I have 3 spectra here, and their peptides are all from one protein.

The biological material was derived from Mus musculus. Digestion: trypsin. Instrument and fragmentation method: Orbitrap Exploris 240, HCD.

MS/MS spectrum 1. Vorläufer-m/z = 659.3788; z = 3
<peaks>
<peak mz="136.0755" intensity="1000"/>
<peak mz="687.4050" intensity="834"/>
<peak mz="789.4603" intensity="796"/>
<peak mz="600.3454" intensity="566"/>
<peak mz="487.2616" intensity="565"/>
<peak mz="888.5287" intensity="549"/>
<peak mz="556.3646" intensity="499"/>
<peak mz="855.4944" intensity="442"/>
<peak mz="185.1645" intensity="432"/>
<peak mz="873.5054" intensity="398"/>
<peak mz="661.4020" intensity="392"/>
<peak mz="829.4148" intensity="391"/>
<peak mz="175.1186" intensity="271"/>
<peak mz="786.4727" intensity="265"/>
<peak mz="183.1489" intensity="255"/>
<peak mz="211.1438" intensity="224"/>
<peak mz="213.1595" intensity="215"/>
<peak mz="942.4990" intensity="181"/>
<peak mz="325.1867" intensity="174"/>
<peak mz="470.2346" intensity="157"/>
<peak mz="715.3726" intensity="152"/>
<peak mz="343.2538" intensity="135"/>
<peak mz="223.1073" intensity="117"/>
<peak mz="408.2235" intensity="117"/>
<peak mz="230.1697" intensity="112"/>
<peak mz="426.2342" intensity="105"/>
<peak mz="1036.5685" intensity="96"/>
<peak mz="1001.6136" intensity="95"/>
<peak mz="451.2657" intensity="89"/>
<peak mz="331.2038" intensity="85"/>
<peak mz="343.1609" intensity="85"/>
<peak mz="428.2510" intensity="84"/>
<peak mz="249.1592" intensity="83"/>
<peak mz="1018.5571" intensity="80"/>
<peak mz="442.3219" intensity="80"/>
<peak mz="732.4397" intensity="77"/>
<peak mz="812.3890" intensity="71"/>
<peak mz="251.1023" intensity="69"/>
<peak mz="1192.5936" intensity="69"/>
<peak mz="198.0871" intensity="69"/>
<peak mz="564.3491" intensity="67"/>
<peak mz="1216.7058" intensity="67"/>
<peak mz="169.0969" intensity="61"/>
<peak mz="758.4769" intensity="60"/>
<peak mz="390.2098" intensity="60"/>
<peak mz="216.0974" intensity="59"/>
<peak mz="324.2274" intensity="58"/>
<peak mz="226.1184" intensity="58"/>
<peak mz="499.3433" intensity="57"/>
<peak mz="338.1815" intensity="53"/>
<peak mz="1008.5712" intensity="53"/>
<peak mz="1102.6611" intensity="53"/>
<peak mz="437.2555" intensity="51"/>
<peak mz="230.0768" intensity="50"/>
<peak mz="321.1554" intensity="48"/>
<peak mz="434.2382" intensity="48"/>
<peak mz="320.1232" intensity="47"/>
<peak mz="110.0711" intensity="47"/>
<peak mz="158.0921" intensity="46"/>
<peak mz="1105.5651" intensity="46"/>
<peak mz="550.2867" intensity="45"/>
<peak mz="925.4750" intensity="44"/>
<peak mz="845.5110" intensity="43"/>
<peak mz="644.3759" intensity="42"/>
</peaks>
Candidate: VLSSYPINTLVGAPIIYR
Confidence in the match: 99%
Next best: nothing close
Peak annotations: imm Y = 136.08 | y1-NH3 = 158.09 | internal AP = 169.10 | y1 = 175.12 | internal PI-CO = 183.15 | a2 = 185.16 | internal NT-H2O = 198.09 | internal PI = 211.14 | b2 = 213.16 | internal NT = 216.10 | internal SY-CO = 223.11 | internal GAP = 226.12 | internal SY = 251.10 | y2-NH3 = 321.16 | internal PII = 324.23 | internal PIN = 325.19 | y5^2 = 331.20 | y2 = 338.18 | internal PINT = 426.23 | internal NTLV = 428.25 | y3-NH3 = 434.24 | y3 = 451.27 | b5 = 550.29 | y4 = 564.35 | y11-NH3^2 = 600.35 | y5-NH3 = 644.38 | y5 = 661.40 | y6 = 732.44 | y7 = 789.46 | y8 = 888.53 | y9 = 1001.61 | y10 = 1102.66 | y11 = 1216.71

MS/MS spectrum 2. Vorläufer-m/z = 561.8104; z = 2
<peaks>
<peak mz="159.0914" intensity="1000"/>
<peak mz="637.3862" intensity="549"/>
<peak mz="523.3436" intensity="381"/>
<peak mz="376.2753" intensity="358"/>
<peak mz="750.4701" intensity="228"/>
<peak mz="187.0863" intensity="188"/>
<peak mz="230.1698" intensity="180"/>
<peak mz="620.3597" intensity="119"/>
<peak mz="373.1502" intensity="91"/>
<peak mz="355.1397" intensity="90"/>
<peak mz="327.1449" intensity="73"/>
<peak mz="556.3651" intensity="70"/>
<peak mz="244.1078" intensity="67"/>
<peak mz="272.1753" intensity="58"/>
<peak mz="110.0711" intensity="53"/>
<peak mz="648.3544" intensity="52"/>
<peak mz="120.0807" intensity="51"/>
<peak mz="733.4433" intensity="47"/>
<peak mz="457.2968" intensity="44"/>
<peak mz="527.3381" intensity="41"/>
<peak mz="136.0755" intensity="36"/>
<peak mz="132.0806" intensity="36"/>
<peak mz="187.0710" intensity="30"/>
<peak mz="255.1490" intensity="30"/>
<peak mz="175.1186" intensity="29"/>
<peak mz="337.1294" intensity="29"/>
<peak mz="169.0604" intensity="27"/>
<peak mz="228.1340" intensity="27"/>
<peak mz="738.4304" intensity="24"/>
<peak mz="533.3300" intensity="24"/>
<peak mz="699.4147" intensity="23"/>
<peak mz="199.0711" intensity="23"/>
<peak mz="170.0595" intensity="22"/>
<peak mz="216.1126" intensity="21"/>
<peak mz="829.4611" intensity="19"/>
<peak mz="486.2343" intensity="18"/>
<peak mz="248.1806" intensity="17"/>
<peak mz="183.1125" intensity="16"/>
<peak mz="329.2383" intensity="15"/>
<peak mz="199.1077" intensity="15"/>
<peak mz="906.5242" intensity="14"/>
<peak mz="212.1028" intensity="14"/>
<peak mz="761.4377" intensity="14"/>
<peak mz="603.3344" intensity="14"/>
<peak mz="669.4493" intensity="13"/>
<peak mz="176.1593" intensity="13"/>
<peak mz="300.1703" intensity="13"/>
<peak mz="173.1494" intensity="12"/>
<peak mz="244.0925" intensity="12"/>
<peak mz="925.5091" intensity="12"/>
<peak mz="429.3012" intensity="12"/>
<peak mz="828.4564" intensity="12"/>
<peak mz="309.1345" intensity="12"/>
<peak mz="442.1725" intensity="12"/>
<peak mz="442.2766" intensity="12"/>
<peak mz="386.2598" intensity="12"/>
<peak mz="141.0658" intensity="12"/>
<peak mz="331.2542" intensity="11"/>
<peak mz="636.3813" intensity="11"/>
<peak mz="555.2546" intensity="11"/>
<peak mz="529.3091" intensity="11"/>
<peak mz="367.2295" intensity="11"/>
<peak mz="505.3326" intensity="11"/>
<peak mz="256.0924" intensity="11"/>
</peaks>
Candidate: EGWLNFK[TMT6plex]
Confidence in the match: 98%
Next best: nothing close
Peak annotations: imm F = 120.08 | imm W = 159.09 | b2-H2O = 169.06 | b2 = 187.07 | internal GW-CO = 216.11 | internal LN = 228.13 | intact tag = 230.17 | internal GW = 244.11 | internal WL-CO = 272.18 | internal WL = 300.17 | b3-H2O = 355.14 | y4-NH3^2 = 367.23 | b3 = 373.15 | y1 = 376.28 | b4 = 486.23 | y2-H2O = 505.33 | y2 = 523.34 | y3-NH3 = 620.36 | y3 = 637.39 | y4-NH3 = 733.44 | y4 = 750.47

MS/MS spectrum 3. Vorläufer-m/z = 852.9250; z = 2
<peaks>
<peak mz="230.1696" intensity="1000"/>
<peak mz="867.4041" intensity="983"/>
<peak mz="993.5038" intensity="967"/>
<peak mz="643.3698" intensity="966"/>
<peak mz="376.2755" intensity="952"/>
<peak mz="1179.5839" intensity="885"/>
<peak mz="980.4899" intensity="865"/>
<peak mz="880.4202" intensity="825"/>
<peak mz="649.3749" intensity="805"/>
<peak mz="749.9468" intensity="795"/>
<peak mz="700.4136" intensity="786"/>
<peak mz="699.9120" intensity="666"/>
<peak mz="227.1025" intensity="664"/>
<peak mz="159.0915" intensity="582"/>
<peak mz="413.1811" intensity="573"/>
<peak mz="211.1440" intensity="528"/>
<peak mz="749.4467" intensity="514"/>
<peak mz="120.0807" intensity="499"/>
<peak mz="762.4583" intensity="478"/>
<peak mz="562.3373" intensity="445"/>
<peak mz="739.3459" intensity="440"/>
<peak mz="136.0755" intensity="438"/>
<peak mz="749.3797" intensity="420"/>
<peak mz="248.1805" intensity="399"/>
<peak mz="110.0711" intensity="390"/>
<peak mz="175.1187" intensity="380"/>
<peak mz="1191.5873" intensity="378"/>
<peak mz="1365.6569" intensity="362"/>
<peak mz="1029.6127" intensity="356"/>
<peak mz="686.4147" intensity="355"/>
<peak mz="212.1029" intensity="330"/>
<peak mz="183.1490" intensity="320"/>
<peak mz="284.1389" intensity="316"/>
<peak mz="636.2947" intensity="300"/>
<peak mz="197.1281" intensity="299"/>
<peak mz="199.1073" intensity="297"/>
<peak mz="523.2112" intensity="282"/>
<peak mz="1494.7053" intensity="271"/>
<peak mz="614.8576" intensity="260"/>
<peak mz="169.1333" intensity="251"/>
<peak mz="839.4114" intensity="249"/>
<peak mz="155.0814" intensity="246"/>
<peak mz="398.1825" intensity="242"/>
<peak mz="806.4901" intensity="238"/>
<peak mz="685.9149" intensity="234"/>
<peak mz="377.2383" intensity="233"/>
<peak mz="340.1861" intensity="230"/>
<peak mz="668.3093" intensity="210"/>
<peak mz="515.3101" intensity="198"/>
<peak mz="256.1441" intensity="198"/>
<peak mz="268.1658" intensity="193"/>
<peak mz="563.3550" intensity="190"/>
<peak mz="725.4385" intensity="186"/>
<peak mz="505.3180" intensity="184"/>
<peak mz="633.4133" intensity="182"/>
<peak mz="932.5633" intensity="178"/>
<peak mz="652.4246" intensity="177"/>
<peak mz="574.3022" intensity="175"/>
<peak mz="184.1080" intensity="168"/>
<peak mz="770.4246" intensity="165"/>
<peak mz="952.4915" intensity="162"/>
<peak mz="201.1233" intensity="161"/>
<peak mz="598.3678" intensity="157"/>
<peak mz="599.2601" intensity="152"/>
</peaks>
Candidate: IPEWWLMILGC[Carbamidomethyl]MR
Confidence in the match: 99%
Next best: nothing close
Peak annotations: imm W = 159.09 | y1 = 175.12 | a2 = 183.15 | b2 = 211.14 | b3 = 340.19 | internal PEW = 413.18 | y4 = 523.21 | internal PEWW = 599.26 | y5 = 636.29 | y11-NH3^2 = 739.35 | y6 = 749.38 | y7 = 880.42 | y8 = 993.50 | y9 = 1179.58 | y10 = 1365.66 | y11 = 1494.71

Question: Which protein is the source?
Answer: Acyl-coenzyme A synthetase ACSM2, mitochondrial (Acsm2, Q8K0L3).

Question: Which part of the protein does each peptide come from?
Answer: IPEWWLMILGCMR (116-128), EGWLNFK (189-195), VLSSYPINTLVGAPIIYR (300-317).

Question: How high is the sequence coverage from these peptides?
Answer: covered=38; length=575 residues; coverage=7%